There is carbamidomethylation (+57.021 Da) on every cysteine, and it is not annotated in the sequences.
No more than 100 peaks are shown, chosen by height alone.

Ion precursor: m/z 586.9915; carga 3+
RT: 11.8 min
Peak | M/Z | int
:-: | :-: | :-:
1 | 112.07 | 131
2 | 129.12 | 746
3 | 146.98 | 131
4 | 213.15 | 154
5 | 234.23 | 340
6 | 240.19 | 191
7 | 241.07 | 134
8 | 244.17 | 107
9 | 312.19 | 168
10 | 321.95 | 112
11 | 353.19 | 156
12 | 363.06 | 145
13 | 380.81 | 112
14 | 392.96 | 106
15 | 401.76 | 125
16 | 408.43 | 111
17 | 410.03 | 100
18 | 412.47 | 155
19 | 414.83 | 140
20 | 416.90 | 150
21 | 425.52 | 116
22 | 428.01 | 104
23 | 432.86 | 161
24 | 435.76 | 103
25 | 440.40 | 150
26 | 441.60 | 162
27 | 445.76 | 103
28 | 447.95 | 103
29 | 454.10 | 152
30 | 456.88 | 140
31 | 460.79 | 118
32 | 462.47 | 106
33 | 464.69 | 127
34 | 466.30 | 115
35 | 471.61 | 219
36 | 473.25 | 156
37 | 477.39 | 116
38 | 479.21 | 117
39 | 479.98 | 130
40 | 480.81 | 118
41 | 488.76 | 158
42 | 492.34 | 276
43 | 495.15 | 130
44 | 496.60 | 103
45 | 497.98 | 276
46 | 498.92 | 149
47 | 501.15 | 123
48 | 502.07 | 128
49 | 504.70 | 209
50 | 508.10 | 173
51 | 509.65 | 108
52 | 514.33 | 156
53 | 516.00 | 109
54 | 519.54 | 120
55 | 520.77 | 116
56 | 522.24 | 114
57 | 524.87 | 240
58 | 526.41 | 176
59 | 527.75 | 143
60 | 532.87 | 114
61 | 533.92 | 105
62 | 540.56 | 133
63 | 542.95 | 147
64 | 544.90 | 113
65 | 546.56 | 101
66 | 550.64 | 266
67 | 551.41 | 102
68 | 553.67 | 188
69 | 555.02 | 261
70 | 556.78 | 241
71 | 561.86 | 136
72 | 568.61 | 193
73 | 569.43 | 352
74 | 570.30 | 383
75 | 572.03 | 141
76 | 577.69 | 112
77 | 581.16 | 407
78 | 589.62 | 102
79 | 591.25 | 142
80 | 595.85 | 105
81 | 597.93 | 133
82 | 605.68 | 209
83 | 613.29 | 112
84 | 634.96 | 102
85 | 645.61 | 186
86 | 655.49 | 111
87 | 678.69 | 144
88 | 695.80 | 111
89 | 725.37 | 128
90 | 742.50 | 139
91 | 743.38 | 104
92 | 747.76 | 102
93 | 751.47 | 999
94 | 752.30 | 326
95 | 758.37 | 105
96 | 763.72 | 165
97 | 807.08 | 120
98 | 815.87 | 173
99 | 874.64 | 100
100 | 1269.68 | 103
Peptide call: [Gln->pyro-Glu]-QQISLATQMVRM[Oxidation]ILK
Probability correct: 55%
Alternatives: [Gln->pyro-Glu]-QQISLATQM[Oxidation]VRMILK (40%)
The doubt is over which residue is modified.
Protein's organism: Mus musculus
Peaks accounted for under the best match: 751.47 [y(13)-H2O^2], 129.12 [y(1)-H2O], 581.16 [parent-H2O^3], 568.61 [y(9)^2], 240.19 [b(2)], 353.19 [b(3)], 454.10 [y(7)^2], 112.07 [b(1)], 146.98 [y(1)], 725.37 [b(7)], 807.08 [b(14)^2]

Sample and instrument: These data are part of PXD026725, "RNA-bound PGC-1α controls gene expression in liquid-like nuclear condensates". The sample under study is from Mus musculus. Enzyme used for proteolysis: trypsin. Fragment m/z values are accurate only to about 0.5.